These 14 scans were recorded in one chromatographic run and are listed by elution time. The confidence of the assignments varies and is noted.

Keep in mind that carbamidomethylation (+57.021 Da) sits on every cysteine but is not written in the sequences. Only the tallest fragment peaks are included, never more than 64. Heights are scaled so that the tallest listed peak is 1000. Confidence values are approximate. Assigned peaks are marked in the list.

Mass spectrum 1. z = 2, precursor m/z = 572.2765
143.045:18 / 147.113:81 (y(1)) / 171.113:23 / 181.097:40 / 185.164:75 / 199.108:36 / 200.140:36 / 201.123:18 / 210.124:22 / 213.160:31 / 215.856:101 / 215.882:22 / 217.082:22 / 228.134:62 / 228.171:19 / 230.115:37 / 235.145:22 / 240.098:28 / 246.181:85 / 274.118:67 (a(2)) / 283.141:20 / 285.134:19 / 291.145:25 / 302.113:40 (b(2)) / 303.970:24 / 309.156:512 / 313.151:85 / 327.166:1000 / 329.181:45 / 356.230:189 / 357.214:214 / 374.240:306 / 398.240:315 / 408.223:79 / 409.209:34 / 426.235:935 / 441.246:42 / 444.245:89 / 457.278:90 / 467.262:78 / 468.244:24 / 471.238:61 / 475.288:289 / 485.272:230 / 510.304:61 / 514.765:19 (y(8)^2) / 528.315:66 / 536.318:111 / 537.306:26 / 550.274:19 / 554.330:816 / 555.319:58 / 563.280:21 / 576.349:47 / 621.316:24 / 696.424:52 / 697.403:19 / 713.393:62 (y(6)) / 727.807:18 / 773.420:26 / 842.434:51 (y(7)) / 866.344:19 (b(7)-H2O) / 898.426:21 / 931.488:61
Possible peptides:
#1 DWEHSQTLK 90%
Matched intensity: 5% | Order not fixed by the main ion series: H4-L8

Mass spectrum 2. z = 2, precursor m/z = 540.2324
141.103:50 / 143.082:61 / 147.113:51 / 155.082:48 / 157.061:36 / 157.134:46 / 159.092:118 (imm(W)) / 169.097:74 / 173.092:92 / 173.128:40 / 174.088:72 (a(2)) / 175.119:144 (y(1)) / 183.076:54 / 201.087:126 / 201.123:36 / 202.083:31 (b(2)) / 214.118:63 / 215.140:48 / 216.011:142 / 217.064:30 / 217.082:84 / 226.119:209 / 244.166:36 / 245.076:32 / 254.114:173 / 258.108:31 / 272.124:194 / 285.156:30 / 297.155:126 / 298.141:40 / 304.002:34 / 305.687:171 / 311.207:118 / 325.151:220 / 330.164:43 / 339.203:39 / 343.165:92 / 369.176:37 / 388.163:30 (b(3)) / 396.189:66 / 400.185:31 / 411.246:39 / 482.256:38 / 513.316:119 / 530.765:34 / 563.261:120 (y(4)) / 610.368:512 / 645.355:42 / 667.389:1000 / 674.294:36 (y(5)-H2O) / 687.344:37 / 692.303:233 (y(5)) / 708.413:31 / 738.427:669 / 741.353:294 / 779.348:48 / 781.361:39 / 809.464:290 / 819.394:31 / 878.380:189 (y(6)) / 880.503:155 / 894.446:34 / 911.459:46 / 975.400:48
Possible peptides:
#1 NSWEMQER 90%
Matched intensity: 13% | Order not fixed by the main ion series: N1-S2, M5-E7

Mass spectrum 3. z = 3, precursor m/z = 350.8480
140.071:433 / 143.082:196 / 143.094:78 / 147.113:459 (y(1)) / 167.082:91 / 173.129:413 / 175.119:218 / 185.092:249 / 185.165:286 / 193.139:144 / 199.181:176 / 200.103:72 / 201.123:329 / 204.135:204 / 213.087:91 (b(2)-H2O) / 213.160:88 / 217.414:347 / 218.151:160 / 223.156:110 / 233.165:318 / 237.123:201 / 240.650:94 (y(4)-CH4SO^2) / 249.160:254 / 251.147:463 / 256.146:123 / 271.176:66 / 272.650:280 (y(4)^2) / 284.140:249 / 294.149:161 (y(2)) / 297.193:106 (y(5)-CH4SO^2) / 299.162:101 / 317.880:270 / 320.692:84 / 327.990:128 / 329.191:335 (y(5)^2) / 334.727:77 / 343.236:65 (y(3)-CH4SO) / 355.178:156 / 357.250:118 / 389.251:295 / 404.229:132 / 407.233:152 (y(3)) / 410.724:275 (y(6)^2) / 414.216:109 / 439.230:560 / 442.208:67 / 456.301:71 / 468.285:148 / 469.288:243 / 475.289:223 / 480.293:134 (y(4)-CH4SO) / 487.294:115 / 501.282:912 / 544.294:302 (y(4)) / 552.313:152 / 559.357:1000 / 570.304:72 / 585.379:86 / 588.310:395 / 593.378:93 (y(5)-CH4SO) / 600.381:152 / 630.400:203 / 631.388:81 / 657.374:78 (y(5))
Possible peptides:
#1 ETYLHIM[Oxidation]K 99%
Matched intensity: 19% | Order not fixed by the main ion series: E1-T2

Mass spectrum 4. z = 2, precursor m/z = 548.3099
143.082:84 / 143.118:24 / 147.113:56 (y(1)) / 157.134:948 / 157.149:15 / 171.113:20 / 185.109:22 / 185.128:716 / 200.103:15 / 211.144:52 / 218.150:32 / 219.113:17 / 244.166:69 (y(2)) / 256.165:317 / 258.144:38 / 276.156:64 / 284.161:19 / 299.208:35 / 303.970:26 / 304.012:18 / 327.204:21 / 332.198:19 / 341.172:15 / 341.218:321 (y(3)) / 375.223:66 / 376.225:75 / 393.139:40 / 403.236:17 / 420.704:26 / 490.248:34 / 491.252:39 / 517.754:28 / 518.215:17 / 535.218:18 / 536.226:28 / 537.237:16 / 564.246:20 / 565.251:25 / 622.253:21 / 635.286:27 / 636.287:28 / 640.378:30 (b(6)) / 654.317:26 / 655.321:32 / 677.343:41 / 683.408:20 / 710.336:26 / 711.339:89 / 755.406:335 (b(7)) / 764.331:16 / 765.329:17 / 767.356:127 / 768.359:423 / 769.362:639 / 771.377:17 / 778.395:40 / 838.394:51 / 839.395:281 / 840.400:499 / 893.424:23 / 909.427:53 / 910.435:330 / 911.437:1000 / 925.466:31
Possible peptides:
#1 DALLRADPPK 90%
Matched intensity: 11% | Order not fixed by the main ion series: D1-A6
Probably co-isolated: ALAAGGYDVEK, 2+, precursor 547.28. Ions: b(2) 185.128, b(3) 256.165, y(2) 276.156, b(4) 327.204, y(3) 375.223, y(4) 490.248, y(6) 710.336, y(7) 767.356, y(8) 838.394, y(9) 909.427

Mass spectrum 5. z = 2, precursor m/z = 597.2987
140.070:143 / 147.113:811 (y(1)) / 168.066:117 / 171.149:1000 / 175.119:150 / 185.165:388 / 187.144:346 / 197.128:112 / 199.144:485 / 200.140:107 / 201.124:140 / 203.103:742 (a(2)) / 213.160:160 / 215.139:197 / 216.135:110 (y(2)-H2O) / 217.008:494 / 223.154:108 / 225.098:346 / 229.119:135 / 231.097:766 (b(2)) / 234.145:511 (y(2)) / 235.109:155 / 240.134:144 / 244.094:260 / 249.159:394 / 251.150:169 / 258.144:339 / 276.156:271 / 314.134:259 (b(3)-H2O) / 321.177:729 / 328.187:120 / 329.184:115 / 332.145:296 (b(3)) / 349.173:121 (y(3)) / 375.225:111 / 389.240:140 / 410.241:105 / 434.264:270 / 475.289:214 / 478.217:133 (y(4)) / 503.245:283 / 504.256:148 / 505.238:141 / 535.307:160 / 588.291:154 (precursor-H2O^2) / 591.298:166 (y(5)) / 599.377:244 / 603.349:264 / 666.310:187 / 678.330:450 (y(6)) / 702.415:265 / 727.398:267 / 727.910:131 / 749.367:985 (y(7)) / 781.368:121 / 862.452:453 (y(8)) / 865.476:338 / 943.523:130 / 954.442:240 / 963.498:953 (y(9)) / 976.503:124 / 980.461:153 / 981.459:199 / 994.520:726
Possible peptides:
#1 TETLASLEDSK 99%
Matched intensity: 36% | Order not fixed by the main ion series: T1-E2
Probably co-isolated: VVEYVQSLQK, 2+, precursor 596.83. Ions: b(2) 199.144, b(3) 328.187, y(4) 475.289, y(5) 603.349, y(6) 702.415, y(7) 865.476, y(8) 994.520

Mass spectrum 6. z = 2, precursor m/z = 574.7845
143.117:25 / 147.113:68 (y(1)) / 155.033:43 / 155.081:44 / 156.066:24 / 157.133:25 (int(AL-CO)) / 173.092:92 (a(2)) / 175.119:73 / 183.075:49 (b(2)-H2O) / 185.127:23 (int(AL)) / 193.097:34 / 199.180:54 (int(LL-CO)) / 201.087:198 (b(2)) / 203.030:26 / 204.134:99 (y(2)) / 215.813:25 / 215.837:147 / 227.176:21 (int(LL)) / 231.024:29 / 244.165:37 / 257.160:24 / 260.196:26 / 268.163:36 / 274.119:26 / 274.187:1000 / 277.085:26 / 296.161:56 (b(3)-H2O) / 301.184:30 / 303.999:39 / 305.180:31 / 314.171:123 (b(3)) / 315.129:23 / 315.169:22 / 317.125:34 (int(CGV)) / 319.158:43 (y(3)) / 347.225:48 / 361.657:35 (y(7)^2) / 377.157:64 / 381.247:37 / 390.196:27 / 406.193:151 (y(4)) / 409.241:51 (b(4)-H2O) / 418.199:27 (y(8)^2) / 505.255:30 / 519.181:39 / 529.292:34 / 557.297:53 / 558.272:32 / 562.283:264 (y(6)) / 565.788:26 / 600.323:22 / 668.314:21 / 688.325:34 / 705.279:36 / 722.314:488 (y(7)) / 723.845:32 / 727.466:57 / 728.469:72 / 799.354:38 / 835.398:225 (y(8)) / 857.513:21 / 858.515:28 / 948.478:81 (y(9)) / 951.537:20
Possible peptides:
#1 EALLCGVSDGK 99%
Matched intensity: 46% | Order not fixed by the main ion series: E1-A2, G6-V7

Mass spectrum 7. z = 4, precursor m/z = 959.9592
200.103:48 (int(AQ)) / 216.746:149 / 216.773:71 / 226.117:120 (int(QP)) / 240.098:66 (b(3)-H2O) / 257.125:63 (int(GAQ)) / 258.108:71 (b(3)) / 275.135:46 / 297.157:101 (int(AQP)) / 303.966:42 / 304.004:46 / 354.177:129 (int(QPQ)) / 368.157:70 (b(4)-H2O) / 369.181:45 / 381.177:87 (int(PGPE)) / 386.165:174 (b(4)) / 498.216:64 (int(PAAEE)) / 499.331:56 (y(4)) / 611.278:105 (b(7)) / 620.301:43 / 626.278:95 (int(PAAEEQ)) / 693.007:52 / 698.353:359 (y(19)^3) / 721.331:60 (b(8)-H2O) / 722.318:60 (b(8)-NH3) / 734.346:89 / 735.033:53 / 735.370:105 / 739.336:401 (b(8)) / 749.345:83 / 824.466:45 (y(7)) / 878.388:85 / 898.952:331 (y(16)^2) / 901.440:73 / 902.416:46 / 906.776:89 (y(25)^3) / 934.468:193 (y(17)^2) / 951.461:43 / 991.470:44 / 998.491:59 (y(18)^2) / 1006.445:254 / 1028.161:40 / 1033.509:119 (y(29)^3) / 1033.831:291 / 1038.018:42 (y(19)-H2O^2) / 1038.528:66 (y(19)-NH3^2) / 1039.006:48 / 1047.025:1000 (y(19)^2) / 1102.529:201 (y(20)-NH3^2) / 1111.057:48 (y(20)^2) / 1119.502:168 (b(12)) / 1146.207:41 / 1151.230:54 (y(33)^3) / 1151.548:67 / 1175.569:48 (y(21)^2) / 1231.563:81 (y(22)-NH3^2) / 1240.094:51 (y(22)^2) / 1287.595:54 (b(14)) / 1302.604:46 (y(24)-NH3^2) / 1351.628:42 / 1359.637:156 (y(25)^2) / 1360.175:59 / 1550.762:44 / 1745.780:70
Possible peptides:
#1 EGAQPGAQPGPEPAAEEQPQAPEQFEEAAAHSTPVRK 90%
Matched intensity: 71% | Order not fixed by the main ion series: E1-A3, P5-A7, P9-E12, P13-A14, P22-A30, H31-T33, P34-K37

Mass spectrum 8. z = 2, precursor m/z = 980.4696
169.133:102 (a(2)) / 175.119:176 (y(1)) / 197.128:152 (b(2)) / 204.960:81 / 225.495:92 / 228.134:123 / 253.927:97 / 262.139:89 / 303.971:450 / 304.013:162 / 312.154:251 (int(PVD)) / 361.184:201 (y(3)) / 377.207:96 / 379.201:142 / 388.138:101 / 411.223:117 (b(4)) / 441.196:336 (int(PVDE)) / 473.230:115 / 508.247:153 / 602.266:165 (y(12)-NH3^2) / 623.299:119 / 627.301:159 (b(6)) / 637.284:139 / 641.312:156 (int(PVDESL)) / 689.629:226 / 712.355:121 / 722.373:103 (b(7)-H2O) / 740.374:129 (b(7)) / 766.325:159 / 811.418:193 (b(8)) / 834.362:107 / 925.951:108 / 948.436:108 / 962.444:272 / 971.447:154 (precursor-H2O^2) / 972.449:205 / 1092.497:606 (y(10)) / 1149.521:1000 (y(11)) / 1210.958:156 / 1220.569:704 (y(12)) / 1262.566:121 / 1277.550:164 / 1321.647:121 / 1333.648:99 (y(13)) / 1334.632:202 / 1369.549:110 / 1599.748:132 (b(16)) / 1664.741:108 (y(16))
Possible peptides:
#1 VPVDESLAGPGAYEDVADR 99%
Matched intensity: 55% | Order not fixed by the main ion series: V1-P2, E5-S6, P10-V16, A17-D18

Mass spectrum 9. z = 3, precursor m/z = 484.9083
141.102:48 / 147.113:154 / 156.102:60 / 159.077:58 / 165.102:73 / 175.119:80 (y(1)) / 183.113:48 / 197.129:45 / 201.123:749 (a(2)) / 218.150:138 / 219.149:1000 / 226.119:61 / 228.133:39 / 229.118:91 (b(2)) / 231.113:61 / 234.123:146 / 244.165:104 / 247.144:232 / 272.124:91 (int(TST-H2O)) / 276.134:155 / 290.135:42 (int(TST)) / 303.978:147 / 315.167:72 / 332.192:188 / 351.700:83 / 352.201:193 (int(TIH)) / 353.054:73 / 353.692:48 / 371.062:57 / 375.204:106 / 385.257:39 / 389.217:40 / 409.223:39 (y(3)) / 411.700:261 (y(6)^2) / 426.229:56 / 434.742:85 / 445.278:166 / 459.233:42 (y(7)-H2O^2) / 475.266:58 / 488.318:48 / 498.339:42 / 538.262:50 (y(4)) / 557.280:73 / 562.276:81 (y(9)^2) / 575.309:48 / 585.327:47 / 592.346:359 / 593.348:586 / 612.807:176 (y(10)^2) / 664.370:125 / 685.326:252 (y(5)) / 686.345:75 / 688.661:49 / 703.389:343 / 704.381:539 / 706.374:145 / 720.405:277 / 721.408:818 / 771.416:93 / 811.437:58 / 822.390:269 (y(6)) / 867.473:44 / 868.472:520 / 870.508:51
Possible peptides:
#1 DITSTIHFEAYR 99%
Matched intensity: 23% | Order not fixed by the main ion series: D1-I2, S4-I6, A10-Y11
Probably co-isolated: VFQFLNAK, 2+, precursor 483.77. Ions: y(1) 147.113, y(2) 218.150, b(2) 247.144, y(3) 332.192, b(3) 375.204, y(4) 445.278, y(5) 592.346, y(6) 720.405, y(7) 867.473

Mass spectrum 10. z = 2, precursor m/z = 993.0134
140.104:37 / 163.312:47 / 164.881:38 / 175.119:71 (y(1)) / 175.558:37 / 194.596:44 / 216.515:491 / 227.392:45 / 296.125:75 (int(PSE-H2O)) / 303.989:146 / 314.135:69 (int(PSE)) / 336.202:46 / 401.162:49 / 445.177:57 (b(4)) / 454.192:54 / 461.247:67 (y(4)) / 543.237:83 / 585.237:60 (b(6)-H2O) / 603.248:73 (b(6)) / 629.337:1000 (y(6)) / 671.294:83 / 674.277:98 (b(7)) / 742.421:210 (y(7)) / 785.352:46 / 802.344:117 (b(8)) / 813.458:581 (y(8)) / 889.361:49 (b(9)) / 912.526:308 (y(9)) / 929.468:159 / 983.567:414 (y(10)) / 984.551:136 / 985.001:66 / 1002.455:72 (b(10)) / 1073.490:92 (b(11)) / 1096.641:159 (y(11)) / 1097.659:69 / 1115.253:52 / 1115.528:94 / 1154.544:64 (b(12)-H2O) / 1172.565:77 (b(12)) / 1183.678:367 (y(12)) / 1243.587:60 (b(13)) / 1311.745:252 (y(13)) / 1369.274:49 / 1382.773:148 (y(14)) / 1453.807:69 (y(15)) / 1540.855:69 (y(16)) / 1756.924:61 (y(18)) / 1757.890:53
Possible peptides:
#1 MPSESAAQSLAVALPASQAR 99%
Matched intensity: 71% | Order not fixed by the main ion series: M1-P2, S3-E4, P15-A16, S17-A19

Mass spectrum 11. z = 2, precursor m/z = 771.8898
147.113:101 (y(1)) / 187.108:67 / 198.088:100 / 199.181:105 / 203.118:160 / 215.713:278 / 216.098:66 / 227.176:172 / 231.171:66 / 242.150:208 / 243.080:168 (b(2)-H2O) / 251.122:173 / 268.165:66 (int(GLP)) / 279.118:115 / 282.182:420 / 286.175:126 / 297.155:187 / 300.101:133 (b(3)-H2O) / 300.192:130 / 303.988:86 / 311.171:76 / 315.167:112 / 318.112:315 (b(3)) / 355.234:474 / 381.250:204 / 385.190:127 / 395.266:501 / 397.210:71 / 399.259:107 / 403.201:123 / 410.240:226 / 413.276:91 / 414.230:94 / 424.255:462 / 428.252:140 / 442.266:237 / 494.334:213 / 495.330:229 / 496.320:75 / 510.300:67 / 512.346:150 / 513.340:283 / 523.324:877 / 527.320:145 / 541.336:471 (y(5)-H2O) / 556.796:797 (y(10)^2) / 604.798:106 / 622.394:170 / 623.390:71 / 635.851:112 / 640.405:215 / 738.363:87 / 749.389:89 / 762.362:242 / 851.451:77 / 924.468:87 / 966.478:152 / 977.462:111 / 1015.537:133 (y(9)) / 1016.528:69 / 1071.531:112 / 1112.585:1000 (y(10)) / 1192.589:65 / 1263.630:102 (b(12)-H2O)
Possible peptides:
#1 EMGLPPETEAILDK 90%
Matched intensity: 26% | Order not fixed by the main ion series: E1-G3, P6-D13

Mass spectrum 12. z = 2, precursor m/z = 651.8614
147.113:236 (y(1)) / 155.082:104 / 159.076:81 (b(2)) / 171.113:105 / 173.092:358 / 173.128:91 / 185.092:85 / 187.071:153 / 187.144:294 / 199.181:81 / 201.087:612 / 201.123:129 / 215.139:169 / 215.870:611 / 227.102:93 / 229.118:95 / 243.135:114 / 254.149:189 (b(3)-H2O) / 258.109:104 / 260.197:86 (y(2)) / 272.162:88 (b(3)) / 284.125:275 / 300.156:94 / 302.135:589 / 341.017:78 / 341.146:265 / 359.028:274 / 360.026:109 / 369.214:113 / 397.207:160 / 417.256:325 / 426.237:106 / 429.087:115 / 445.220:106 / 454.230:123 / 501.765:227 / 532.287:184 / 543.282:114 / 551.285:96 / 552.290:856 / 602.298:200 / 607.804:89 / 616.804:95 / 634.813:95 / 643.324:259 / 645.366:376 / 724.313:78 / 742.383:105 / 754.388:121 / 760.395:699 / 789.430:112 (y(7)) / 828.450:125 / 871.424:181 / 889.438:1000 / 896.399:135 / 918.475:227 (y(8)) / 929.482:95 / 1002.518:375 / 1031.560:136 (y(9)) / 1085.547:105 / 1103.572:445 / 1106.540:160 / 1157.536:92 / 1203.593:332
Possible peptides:
#1 ASLIEVDLSDLK 90%
Matched intensity: 8% | Order not fixed by the main ion series: A1-S2, V6-D10

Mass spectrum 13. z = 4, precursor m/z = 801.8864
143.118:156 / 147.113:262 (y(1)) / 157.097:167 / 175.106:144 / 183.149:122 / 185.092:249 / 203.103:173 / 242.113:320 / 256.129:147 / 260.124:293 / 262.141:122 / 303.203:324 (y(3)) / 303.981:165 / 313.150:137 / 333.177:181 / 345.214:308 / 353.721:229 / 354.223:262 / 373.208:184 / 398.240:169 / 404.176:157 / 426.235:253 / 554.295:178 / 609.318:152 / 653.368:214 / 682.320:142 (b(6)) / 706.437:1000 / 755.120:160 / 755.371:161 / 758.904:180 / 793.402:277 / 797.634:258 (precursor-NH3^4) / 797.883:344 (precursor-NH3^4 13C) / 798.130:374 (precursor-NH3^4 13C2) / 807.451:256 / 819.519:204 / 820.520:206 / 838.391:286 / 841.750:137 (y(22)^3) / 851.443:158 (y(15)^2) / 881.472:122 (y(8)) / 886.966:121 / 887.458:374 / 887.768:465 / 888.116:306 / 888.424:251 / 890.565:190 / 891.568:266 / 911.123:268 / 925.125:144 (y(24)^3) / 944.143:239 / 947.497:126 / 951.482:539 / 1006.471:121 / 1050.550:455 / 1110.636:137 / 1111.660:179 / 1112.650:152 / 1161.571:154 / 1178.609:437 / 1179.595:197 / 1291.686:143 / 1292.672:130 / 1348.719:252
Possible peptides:
#1 GMGWIHFSSEEELHNALQQENHVIDGVK 60%
Probably co-isolated: SPAGLQVLNDYLADK, 2+, precursor 802.42. Ions: b(2) 185.092, b(3) 256.129, y(2) 262.141, b(4) 313.150, y(3) 333.177, b(5) 426.235, b(6) 554.295, b(7) 653.368, y(7) 838.391, y(8) 951.482, y(9) 1050.550, y(10) 1178.609, y(11) 1291.686, y(12) 1348.719

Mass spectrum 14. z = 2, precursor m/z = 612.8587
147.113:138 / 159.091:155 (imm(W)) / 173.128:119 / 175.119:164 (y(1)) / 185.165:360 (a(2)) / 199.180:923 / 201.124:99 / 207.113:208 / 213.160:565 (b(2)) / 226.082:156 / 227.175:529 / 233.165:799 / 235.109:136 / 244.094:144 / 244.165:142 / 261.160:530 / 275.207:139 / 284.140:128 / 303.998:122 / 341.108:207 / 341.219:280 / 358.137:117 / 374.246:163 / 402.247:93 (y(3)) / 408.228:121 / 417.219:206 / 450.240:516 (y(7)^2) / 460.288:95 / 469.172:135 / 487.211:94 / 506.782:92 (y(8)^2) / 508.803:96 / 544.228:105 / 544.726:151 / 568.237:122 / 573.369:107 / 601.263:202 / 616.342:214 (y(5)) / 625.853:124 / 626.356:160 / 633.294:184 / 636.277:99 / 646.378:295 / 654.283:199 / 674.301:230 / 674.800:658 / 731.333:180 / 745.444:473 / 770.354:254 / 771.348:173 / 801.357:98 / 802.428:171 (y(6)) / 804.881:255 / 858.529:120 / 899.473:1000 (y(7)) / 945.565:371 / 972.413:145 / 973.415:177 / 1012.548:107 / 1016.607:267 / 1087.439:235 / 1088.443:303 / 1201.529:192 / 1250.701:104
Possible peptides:
#1 LVIPWVDVQR 99%
Matched intensity: 22% | Order not fixed by the main ion series: L1-V2, V6-D7, V8-Q9
Probably co-isolated: QNDQVSFASLVEELKK, 3+, precursor 612.32. Ions: y(1) 147.113, y(2) 275.207, b(3) 358.137, y(5) 646.378, y(6) 745.444, y(7) 858.529, y(8) 945.565, y(11) 1250.701

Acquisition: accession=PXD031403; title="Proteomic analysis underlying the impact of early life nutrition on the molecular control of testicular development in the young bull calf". The sample was obtained from Bos taurus. Sample conditions: material: testes parenchyma. Enzyme used for proteolysis: trypsin. Fragment spectra were generated by HCD and measured on Q Exactive.